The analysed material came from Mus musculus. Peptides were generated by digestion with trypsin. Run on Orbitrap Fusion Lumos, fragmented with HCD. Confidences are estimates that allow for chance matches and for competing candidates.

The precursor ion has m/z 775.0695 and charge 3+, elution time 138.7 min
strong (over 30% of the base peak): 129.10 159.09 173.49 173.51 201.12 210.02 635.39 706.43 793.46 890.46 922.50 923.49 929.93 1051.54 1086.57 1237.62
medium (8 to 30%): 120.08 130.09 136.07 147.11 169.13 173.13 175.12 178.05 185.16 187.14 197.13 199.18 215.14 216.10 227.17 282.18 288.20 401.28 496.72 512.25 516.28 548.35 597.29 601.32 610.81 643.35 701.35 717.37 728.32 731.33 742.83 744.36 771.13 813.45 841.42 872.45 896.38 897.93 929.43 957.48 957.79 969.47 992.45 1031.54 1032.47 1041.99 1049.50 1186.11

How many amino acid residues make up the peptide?
A total of 21 residues.

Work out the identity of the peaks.
120.08 = Imm-F, 159.09 = Imm-W, 169.13 = int PV-CO, 173.13 = int TV-CO, 175.12 = y1, 197.13 = int PV, 199.18 = int LI-CO, 201.12 = int TV, 216.10 = int SQ, 227.17 = int LI, 288.20 = y2, 401.28 = y3, 512.25 = int PVWE, 548.35 = y4, 610.81 = y10-NH3 2+, 635.39 = y5, 701.35 = b13 2+, 706.43 = y6, 717.37 = y12 2+, 728.32 = int PVWEES, 793.46 = y7, 872.45 = b9-H2O, 890.46 = b9, 922.50 = y8, 1051.54 = y9, 1086.57 = b11, 1237.62 = y10

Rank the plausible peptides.
TKTVSQSSAPVWEESASFLIR (prob. 0.98)

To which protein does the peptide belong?
Extended synaptotagmin-1 (Esyt1, Q3U7R1), residues 821 to 841.